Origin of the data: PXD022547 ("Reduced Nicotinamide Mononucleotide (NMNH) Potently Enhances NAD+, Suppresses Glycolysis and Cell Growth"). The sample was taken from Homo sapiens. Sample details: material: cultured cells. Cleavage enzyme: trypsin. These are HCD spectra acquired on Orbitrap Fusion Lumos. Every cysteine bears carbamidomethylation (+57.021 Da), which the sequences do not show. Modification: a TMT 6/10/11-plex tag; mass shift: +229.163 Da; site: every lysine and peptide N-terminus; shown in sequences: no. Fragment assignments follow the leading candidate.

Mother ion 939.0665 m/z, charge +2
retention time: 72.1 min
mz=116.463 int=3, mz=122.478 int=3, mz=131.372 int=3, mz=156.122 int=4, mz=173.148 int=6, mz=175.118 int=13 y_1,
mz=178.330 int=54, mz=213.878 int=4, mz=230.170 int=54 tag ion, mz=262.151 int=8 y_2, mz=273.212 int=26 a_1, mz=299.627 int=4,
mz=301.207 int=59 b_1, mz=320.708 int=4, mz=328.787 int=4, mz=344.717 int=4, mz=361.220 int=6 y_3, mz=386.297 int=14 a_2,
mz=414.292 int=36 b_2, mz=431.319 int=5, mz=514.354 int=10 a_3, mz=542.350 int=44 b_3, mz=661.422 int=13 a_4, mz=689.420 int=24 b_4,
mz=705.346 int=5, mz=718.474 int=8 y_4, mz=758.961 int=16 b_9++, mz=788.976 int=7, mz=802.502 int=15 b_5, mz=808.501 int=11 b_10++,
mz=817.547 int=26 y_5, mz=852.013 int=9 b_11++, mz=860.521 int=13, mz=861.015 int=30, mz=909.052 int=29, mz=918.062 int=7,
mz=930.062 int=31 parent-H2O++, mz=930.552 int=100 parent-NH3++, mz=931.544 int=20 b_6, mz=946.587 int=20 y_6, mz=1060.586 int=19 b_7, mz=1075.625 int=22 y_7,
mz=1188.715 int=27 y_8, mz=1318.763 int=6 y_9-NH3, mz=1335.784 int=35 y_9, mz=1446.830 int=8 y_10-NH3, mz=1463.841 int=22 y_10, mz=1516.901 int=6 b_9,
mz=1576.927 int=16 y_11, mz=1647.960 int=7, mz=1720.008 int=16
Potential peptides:
1. ALQFLEEVKVSR - 99%
Chemical formula: C80[13C]8H147N19[15N]2O23
Precursor mass error: -0.2 ppm
Bonds covered: 11 of 11
Protein's organism: Homo sapiens